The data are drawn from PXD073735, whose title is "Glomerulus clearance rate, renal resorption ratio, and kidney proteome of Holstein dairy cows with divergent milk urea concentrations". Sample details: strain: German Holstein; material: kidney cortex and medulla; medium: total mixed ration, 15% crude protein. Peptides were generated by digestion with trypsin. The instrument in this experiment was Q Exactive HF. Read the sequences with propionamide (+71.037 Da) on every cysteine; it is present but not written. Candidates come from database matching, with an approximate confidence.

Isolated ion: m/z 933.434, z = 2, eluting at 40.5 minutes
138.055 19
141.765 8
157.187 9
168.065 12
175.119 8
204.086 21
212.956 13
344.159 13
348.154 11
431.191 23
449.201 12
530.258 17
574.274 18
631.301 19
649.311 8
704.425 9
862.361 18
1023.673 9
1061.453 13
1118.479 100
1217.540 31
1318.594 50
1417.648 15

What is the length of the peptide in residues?
Its length is 17 residues.

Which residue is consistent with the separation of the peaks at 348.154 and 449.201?
A gap of 101.047 fits threonine (T), residue mass 101.048.

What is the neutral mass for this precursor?
M = (m/z − 1.00728) × 2 = 1864.853 Da.

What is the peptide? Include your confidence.
SPYTVTVGQACNPGACR [firm, 99%]

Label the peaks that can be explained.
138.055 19 ?
141.765 8 ?
157.187 9 ?
168.065 12 ?
175.119 8 y1
204.086 21 ?
212.956 13 ?
344.159 13 ?
348.154 11 b3
431.191 23 b4-18
449.201 12 b4
530.258 17 b5-18
574.274 18 y5
631.301 19 b6-18
649.311 8 b6
704.425 9 ?
862.361 18 y7
1023.673 9 ?
1061.453 13 y9
1118.479 100 y10
1217.540 31 y11
1318.594 50 y12
1417.648 15 y13

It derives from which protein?
Filamin A (FLNA, F1N169), residues 468 to 484; number of other genes with the same peptide: 1.

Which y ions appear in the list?
y1, y5, y7, y9, y10, y11, y12 and y13.

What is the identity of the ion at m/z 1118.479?
m/z 1118.479 is identified as y10, representing the last 10 residues (GQACNPGACR), charge 1+.

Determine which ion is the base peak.
Assignment for m/z 1118.479: y10, i.e. the last 10 residues (GQACNPGACR), charge 1+.